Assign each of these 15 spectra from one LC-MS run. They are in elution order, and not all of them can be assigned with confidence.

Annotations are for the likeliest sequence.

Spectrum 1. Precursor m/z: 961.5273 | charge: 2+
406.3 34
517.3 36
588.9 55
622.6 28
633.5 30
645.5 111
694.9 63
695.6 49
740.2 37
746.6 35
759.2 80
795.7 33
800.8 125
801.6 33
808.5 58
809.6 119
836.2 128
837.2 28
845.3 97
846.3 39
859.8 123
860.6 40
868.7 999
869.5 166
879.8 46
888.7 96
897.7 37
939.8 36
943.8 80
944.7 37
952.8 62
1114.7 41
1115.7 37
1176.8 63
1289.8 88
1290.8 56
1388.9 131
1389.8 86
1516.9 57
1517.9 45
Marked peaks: y4 = 406.3, y6 +VQ = 633.5, y7 +L = 746.6, y11 = 1114.7, y14++ +HAR = 740.2, y17++ +SGI = 868.7, b8 = 808.5, b12 = 1176.8, b12++ = 588.9, b13 +L = 1289.8, b13++ = 645.5, b14 +V = 1388.9, b15 +Q = 1516.9, b16++ +T = 809.6, b18++ +AS = 888.7, y5-NH3 = 517.3, y17-H2O++ = 859.8, b17-H2O++ = 836.2, b17++ or y8 = 845.3, prec-H2O++ = 952.8, b13 isotope = 1290.8, b14 isotope = 1389.8, b15 isotope = 1517.9
Proposed peptides:
1) ADSGIHARPATVLVQTASK, 0.99
Bond coverage: 9 of 18
Protein match: Phosphocarrier protein HPr (ptsH, P08877)
Order not shown by the fragments: A1-D2, S3-I5, H6-R8, P9-V12, A17-S18

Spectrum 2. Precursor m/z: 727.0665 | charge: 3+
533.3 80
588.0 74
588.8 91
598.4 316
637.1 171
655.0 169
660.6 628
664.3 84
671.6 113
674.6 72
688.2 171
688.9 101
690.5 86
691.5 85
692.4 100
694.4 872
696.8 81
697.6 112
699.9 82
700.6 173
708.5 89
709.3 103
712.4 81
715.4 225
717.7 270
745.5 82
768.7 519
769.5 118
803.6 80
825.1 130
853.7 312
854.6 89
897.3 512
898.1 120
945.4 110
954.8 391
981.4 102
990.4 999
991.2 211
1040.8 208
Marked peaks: none
Proposed peptides: unassigned

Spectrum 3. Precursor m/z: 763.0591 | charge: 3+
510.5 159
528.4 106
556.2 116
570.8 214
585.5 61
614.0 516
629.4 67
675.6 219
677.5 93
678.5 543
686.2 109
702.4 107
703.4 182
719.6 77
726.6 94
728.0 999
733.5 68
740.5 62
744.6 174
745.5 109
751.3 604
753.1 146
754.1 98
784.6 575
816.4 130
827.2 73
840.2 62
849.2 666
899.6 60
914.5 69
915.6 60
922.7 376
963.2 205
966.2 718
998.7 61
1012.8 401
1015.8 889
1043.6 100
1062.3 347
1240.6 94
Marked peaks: y9 = 899.6, y10++ +R = 528.4, y11++ +N = 585.5, y12++ +G = 614.0, y13++ +E = 678.5, y14++ +V = 728.0, y15++ +I = 784.6, y16++ +E = 849.2, y17++ +F = 922.7, y18++ +S = 966.2, y19++ +V = 1015.8, y19+++ = 677.5, b6-H2O = 702.4, b6-NH3 = 703.4, b7-NH3 = 816.4, b8-H2O = 914.5, b9-H2O = 1043.6, b18-H2O++ = 963.2, b19-H2O++ = 1012.8, b20-H2O++ = 1062.3, b12-H2O++ or b12-NH3++ = 686.2
Proposed peptides:
1) QEVSFEIVEGNRGPQASNVVK, 0.99
Bond coverage: 11 of 20
Protein match: Cold shock protein CspD (cspD, P51777)
Order not shown by the fragments: Q1-E2, G13-K21

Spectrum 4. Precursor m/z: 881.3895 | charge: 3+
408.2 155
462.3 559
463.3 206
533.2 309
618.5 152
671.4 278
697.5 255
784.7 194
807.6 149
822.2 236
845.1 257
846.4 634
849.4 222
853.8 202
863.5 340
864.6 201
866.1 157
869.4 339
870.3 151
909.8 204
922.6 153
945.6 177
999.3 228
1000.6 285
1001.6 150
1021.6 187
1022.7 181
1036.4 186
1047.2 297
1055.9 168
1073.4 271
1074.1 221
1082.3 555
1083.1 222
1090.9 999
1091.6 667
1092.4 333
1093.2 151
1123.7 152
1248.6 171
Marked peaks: y4 = 462.3, y5 +A = 533.2, y10 = 1123.7, y15++ = 822.2, b9 = 1000.6, b18++ = 999.3, b19++ +L = 1055.9, b20++ +A = 1090.9, b23++ +PFA = 1248.6, b13-H2O++ = 671.4, b8-H2O or y16-H2O++ = 869.4, y4 isotope = 463.3, b9 isotope = 1001.6
Proposed peptides:
1) YDAAN[+0.9840]HDVISNASC[+57.0215]TTN[+0.9840]C[+57.0215]LAPFAK, 0.35
2) YDAANHDVISN[+0.9840]ASC[+57.0215]TTN[+0.9840]C[+57.0215]LAPFAK, 0.30
3) YDAAN[+0.9840]HDVISN[+0.9840]ASC[+57.0215]TTNC[+57.0215]LAPFAK, 0.15
4) something else, 0.20

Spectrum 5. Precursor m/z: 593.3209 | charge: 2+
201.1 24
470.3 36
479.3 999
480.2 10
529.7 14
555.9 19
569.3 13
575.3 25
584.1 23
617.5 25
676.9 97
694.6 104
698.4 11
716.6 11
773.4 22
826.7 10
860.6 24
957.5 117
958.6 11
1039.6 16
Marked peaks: y5 = 617.5, y7 +GV = 773.4, y8 +S = 860.6, y9 +P = 957.5, y9++ = 479.3, b5 = 470.3, b6 +V = 569.3, b10 = 1039.6, a2 = 201.1, y9 isotope = 958.6
Proposed peptides:
1) DLPSGVDIEIK, 0.99
Bond coverage: 6 of 10
Protein match: Small ribosomal subunit protein uS10 (rpsJ, P21471)
Order not shown by the fragments: D1-L2, D7-I10

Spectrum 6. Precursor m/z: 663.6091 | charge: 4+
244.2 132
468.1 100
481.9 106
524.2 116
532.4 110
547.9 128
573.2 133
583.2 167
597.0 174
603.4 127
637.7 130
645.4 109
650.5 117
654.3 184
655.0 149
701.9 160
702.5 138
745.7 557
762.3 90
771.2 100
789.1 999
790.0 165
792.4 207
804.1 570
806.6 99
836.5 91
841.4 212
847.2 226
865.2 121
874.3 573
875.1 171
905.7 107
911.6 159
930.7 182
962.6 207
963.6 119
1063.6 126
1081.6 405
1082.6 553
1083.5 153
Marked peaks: y7 = 806.6, y13++ = 701.9, y14++ +S = 745.7, y15++ +S = 789.1, y17++ +GL = 874.3, y17+++ = 583.2, y18++ +I = 930.7, y23+++ = 804.1, b7 = 792.4, b8 +I = 905.7, b9 +G = 962.6, b9++ = 481.9, b9 isotope = 963.6
Proposed peptides:
1) IEEGHLLIGLSSSGLHSN[+0.9840]GFSLVRK, 0.75
2) something else, 0.25

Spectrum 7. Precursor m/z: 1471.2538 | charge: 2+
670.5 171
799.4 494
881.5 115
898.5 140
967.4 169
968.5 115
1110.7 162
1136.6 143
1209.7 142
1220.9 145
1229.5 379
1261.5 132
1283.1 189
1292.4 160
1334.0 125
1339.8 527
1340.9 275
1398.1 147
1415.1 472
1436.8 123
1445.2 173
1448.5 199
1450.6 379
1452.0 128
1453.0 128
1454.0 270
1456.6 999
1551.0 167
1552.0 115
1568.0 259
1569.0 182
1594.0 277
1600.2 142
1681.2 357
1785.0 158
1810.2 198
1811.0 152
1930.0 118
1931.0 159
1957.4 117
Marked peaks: y12 = 1283.1, y13 +G = 1339.8, y15 +VE = 1568.0, y16 +I = 1681.2, y17 +E = 1810.2, y18 +F = 1957.4, y23++ = 1229.5, y26++ +LEE = 1415.1, b6 = 670.5, b7 +E = 799.4, b8 +V = 898.5, b11 +SFE = 1261.5, b17 = 1930.0, b24++ = 1292.4, y15-NH3 = 1551.0, b8-NH3 = 881.5, b9-H2O = 967.4, y13 isotope = 1340.9, y15-NH3 isotope = 1552.0, y15 isotope = 1569.0, y17 isotope = 1811.0, b17 isotope = 1931.0
Proposed peptides:
1) [+26.0157]-SLEEGQEVSFEIVEGNRGPQASNVVKL, 0.80
2) something else, 0.20

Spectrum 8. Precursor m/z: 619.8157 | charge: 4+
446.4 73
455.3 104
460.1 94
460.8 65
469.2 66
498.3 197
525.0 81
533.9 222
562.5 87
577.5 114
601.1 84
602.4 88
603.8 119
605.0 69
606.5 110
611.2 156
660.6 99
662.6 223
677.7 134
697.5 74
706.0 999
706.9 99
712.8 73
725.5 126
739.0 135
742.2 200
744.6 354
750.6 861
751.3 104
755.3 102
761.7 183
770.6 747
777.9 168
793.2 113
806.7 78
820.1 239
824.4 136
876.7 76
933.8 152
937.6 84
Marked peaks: none
Proposed peptides: none found

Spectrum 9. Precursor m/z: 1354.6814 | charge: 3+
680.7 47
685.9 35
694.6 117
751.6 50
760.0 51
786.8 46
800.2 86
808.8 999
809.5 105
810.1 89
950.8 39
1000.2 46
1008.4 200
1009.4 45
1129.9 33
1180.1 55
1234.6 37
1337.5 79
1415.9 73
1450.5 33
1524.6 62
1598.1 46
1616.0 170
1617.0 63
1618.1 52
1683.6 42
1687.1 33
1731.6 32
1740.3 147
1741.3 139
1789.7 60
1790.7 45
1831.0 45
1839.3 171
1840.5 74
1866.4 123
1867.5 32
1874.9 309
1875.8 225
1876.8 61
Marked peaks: y12 = 1234.6, b12++ = 694.6, b14 +LN[+0.9840] = 1616.0, b14++ = 808.8, b18++ = 1008.4, b27++ = 1450.5, b33++ = 1789.7, b34++ +V = 1839.3, b14 isotope = 1617.0
Proposed peptides:
1) NTMTRRAVEQAELN[+0.9840]GLNDFLTGPNAIAFSTEDVVAPAK, 0.40
2) NTMTRRAVEQ[+0.9840]AELNGLNDFLTGPNAIAFSTEDVVAPAK, 0.20
3) N[+0.9840]TMTRRAVEQAELNGLNDFLTGPNAIAFSTEDVVAPAK, 0.15
4) something else, 0.25

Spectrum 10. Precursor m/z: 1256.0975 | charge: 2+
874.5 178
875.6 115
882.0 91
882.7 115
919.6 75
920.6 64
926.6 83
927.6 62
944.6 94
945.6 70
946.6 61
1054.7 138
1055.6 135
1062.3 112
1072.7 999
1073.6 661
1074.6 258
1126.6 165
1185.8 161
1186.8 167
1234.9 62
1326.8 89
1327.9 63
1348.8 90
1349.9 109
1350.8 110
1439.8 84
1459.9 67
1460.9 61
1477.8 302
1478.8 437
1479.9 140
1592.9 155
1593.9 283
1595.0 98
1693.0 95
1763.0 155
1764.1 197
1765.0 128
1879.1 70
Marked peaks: y7 = 874.5, y9 +PT = 1072.7, y10 +I = 1185.8, y11 +Y = 1348.8, y12 +E = 1477.8, y13 +D = 1592.9, y15 +AV = 1763.0, y15++ = 882.0, b8 = 919.6, b11 +DEY = 1326.8, b12 +I = 1439.8, y9-H2O = 1054.7, y12-H2O = 1459.9, y7 isotope = 875.6, y9 isotope = 1073.6, b11 isotope = 1327.9, y15 isotope = 1764.1
Proposed peptides:
1) IFELMDAVDEYIPTPERDTEK, 0.90
Bond coverage: 7 of 20
Protein match: Elongation factor Tu (tuf, P33166)
Order not shown by the fragments: I1-D6, A7-V8, P13-T14, P15-K21

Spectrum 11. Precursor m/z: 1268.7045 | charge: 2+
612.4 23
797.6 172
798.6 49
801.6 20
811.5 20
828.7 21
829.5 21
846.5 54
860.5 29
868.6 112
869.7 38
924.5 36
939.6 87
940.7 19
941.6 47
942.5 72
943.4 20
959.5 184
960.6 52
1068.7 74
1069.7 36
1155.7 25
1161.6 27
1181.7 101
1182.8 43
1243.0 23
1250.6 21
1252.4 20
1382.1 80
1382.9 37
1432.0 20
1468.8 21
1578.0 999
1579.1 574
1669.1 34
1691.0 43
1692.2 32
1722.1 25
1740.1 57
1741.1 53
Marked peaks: y7 = 797.6, y8 +A = 868.6, y9 +A = 939.6, y10 +E = 1068.7, y11 +I = 1181.7, y15 = 1578.0, y16 +I = 1691.0, b8 = 846.5, b9 +I = 959.5, b11 +PV = 1155.7, b14 +TVI = 1468.8, b16 +EA = 1669.1, b17 +A = 1740.1, b8-NH3 = 829.5, b9-H2O = 941.6, b9-NH3 = 942.5, b17-H2O = 1722.1, y7 isotope = 798.6, y8 isotope = 869.7, y9 isotope = 940.7, b9-NH3 isotope = 943.4, b9 isotope = 960.6, y10 isotope = 1069.7, y11 isotope = 1182.8, y15 isotope = 1579.1, y16 isotope = 1692.2, b17 isotope = 1741.1
Proposed peptides:
1) VFAENGDLIPVTVIEAAPNVVLQK, 0.90
Bond coverage: 8 of 23
Protein match: Large ribosomal subunit protein uL3 (rplC, P42920)
Order not shown by the fragments: V1-L8, P10-V11, T12-V13, P18-K24

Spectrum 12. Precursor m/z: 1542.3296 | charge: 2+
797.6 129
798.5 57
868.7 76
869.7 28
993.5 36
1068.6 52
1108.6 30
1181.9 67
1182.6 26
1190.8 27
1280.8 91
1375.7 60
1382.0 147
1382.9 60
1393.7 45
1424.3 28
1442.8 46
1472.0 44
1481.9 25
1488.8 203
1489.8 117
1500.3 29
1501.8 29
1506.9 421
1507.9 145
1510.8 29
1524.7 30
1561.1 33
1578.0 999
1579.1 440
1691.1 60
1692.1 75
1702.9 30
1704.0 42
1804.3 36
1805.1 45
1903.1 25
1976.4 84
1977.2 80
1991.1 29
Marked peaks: y7 = 797.6, y8 +A = 868.7, y10 +EA = 1068.6, y11 +I = 1181.9, y13 +TV = 1382.0, y15 +PV = 1578.0, y16 +I = 1691.1, y17 +L = 1804.3, y19 +GD = 1976.4, b9 = 993.5, b10 +N[+0.9840] = 1108.6, b13 +GDL = 1393.7, b14 +I = 1506.9, b16 +PV = 1702.9, b18 +TV = 1903.1, y15-NH3 = 1561.1, b13-H2O = 1375.7, b14-H2O = 1488.8, y12 or b12 = 1280.8, y7 isotope = 798.5, y8 isotope = 869.7, y13 isotope = 1382.9, b14 isotope = 1507.9, y15 isotope = 1579.1, y16 isotope = 1692.1, y17 isotope = 1805.1, y19 isotope = 1977.2
Proposed peptides:
1) IGM[+15.9949]TQVFAEN[+0.9840]GDLIPVTVIEAAPNVVLQK, 0.80
2) something else, 0.20

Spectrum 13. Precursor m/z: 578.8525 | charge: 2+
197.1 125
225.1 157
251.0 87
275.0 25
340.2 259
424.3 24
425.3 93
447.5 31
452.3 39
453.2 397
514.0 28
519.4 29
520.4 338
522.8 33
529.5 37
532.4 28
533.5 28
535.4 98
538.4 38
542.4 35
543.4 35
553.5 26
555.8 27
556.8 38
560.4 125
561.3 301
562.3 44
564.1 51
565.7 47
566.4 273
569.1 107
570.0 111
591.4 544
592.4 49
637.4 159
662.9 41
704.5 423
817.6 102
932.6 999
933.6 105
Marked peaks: y4 = 520.4, y5 +A = 591.4, y6 +L = 704.5, y7 +L = 817.6, y8 +D = 932.6, b2 +[+26.0157]-VV = 225.1, b3 +D = 340.2, b4 +L = 453.2, b5 +L = 566.4, b6 +A = 637.4, a2 = 197.1, a4 = 425.3, a5 = 538.4, prec-H2O++ = 570.0, y5 isotope = 592.4, y8 isotope = 933.6
Proposed peptides:
1) [+26.0157]-VVDLLAPYIK, 0.85
2) something else, 0.15
Bond coverage: 5 of 9
Protein match: ATP synthase subunit beta (atpD, P37809)
Order not shown by the fragments: V1-V2, P7-K10

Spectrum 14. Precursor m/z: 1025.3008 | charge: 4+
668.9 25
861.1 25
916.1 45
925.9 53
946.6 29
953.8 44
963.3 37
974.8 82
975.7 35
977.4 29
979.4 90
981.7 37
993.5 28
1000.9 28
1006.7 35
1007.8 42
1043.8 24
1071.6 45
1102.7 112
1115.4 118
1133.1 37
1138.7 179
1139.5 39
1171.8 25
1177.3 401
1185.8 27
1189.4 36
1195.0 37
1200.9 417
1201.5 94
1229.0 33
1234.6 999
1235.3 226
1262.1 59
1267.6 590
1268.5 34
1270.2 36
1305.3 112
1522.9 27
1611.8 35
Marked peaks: y12++ = 668.9, y14 +AN[+0.9840] = 1522.9, y21++ = 1102.7, y32+++ = 1115.4, y34+++ +DA = 1177.3, y35+++ +A = 1200.9, y36+++ +T = 1234.6, y37+++ +V = 1267.6, y38+++ +I = 1305.3
Proposed peptides:
1) ALIVTADANEAVALSARN[+0.9840]IPGVTVVEAN[+0.9840]GINVLDVVNHEK, 0.30
2) ALIVTADAN[+0.9840]EAVALSARNIPGVTVVEAN[+0.9840]GINVLDVVNHEK, 0.30
3) ALIVTADANEAVALSAR[+0.9840]NIPGVTVVEAN[+0.9840]GINVLDVVNHEK, 0.05
4) something else, 0.35

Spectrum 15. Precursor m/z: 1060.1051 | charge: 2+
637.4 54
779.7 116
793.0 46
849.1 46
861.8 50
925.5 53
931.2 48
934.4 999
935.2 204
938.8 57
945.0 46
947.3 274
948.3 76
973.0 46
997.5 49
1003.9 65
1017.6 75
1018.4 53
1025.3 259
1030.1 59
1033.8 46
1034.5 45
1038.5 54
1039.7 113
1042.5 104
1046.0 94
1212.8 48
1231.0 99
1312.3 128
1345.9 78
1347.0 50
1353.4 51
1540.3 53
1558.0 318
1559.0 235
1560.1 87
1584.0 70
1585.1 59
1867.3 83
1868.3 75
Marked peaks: y11 = 1231.0, y12 +D = 1345.9, y14 +PD = 1558.0, y14++ = 779.7, y17 +PVL = 1867.3, y17++ = 934.4, y11-H2O = 1212.8, a8 = 861.8, y12 isotope = 1347.0, y14 isotope = 1559.0, y17 isotope = 1868.3
Proposed peptides:
1) [+26.0157]-ILPVLPDDLIERATASLEK, 0.30
2) something else, 0.70

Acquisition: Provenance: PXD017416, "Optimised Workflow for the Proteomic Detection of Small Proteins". Organism(s): Bacillus subtilis subsp. subtilis str. 168. Conditions of this sample: strain: 168 trp+; material: cells (intracellular proteins); extract: Lys-C digest; method: LTQ Orbitrap Elite, CID. Tandem mass spectra were obtained by CID. Fragment masses are of low resolution, good to about 0.5 m/z.